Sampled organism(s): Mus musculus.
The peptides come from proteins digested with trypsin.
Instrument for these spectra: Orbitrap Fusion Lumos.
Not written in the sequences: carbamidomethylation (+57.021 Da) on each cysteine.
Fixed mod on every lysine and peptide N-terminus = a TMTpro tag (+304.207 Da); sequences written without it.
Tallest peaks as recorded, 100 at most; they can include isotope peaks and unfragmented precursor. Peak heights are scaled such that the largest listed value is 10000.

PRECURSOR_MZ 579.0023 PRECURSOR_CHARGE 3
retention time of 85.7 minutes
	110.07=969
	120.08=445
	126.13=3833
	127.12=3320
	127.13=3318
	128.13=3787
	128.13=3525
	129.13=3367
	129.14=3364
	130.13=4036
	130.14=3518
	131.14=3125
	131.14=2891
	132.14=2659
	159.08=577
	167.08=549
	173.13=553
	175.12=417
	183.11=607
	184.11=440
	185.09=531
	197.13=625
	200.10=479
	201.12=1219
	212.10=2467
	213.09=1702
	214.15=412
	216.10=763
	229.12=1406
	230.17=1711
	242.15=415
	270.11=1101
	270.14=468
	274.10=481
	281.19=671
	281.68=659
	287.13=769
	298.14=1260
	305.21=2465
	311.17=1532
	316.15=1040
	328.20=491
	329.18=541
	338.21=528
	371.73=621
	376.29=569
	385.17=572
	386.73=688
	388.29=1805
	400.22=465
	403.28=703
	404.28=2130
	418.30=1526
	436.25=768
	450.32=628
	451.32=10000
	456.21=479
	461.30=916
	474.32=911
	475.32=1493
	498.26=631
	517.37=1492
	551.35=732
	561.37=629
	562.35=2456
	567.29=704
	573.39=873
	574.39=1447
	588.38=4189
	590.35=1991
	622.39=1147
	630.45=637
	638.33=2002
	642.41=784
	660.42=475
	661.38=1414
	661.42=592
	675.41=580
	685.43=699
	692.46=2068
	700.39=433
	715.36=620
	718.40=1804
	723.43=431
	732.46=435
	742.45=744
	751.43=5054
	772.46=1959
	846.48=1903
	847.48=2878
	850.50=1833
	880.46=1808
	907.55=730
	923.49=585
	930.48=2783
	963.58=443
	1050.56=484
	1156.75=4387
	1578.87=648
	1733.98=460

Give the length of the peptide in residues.
Number of residues: 10.

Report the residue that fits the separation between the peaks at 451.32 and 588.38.
The gap is 137.06, which matches histidine (H), residue mass 137.06.

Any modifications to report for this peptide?
No, none.

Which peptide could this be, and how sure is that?
1) MMALELGPHK | 99%

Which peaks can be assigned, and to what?
110.07: imm H
126.13: reporter
127.12: reporter
127.13: reporter
128.13: reporter
128.13: reporter
129.13: reporter
129.14: reporter
130.13: reporter
130.14: reporter
131.14: reporter
131.14: reporter
132.14: reporter
305.21: intact tag
371.73: y4++
436.25: b1
451.32: y1
567.29: b2
588.38: y2
638.33: b3
685.43: y3
742.45: y4
880.46: b5
1050.56: b7

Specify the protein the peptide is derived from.
L-xylulose reductase (Dcxr, Q91X52), residues 162 to 171.

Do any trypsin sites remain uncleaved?
There are none.

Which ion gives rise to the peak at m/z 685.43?
That peak, m/z 685.43, is y3: the last 3 residues (PHK), charge 1+.

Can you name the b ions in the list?
b1, b2, b3, b5 and b7.